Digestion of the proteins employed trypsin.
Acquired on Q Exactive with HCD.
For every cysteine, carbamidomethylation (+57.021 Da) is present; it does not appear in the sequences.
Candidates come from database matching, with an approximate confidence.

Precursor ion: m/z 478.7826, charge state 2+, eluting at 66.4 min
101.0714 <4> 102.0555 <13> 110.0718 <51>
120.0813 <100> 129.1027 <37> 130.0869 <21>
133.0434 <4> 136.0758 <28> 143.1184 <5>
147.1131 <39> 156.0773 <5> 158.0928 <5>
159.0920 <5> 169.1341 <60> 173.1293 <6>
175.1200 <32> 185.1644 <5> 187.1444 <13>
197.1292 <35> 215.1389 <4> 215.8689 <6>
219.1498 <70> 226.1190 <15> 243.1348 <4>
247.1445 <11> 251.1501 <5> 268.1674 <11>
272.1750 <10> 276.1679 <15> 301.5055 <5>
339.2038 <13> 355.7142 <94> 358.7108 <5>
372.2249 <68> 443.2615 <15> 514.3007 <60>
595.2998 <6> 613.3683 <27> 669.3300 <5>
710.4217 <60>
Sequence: FVPVAAPQK (99%)
Molecular formula: C46H73N11O11
Mass error: +1.6 ppm
Intensity explained: 76%
Cleavages seen: 6 of 8
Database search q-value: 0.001
Protein match: Esterase OVCA2 (A0A8V1ANK8)
Protein positions: 193-201
Organism: Gallus gallus
Measured neutral mass: 955.551 Da
Peak assignments:
147.11: y1+ +K
372.22: y3+ +PQ
613.37: y6+ +VAA
710.42: y7+ +P
355.71: y7++
247.14: b2+ +FV
443.26: b4+ +PV
514.30: b5+ +A
129.10: y1-H2O+
130.09: y1-NH3+
219.15: a2+
169.13: int VP-CO
197.13: int VP
226.12: int PQ
268.17: int PVA
339.20: int PVAA
101.07: immonium Q
120.08: immonium F